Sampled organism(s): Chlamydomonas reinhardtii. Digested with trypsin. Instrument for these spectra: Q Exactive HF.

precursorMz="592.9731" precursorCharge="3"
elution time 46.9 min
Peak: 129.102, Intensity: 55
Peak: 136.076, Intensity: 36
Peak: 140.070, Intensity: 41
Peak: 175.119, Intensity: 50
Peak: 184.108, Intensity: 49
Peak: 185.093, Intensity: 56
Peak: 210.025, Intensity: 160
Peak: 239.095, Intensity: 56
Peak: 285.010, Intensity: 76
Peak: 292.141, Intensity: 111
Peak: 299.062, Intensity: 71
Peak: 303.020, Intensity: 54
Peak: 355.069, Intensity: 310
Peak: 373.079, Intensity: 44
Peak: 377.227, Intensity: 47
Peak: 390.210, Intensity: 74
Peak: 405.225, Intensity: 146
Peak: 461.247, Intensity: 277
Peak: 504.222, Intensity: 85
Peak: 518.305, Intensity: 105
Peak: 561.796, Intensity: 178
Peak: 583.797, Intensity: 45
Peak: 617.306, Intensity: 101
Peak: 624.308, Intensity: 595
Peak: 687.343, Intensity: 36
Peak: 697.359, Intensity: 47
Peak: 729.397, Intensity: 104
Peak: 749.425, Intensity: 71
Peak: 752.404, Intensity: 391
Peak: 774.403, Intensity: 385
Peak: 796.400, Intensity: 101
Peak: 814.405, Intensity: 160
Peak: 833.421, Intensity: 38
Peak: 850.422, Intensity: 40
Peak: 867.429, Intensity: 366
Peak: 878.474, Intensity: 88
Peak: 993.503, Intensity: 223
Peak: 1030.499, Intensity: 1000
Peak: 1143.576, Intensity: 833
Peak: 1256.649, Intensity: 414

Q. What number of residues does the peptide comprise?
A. It contains 15 residues.

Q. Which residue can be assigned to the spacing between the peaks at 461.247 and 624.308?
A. The spacing comes out at 163.061. That corresponds to tyrosine (Y), residue mass 163.063.

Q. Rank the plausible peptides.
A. QTPGHLIYDKYASQR (almost certain, 99%)

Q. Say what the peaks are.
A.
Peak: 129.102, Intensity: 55 none
Peak: 136.076, Intensity: 36 Y immonium
Peak: 140.070, Intensity: 41 none
Peak: 175.119, Intensity: 50 y1+
Peak: 184.108, Intensity: 49 none
Peak: 185.093, Intensity: 56 none
Peak: 210.025, Intensity: 160 none
Peak: 239.095, Intensity: 56 none
Peak: 285.010, Intensity: 76 none
Peak: 292.141, Intensity: 111 internal PGH
Peak: 299.062, Intensity: 71 none
Peak: 303.020, Intensity: 54 none
Peak: 355.069, Intensity: 310 none
Peak: 373.079, Intensity: 44 none
Peak: 377.227, Intensity: 47 none
Peak: 390.210, Intensity: 74 y3+
Peak: 405.225, Intensity: 146 internal PGHL
Peak: 461.247, Intensity: 277 y4+
Peak: 504.222, Intensity: 85 b5-NH3+
Peak: 518.305, Intensity: 105 internal PGHLI
Peak: 561.796, Intensity: 178 none
Peak: 583.797, Intensity: 45 none
Peak: 617.306, Intensity: 101 b6-NH3+
Peak: 624.308, Intensity: 595 y5+
Peak: 687.343, Intensity: 36 none
Peak: 697.359, Intensity: 47 y11++
Peak: 729.397, Intensity: 104 b7-H2O+
Peak: 749.425, Intensity: 71 none
Peak: 752.404, Intensity: 391 y6+
Peak: 774.403, Intensity: 385 y13++
Peak: 796.400, Intensity: 101 none
Peak: 814.405, Intensity: 160 none
Peak: 833.421, Intensity: 38 none
Peak: 850.422, Intensity: 40 none
Peak: 867.429, Intensity: 366 y7+
Peak: 878.474, Intensity: 88 none
Peak: 993.503, Intensity: 223 none
Peak: 1030.499, Intensity: 1000 y8+
Peak: 1143.576, Intensity: 833 y9+
Peak: 1256.649, Intensity: 414 y10+

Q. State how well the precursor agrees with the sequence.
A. m/z (calc) = 592.9724; error = +1.1 ppm.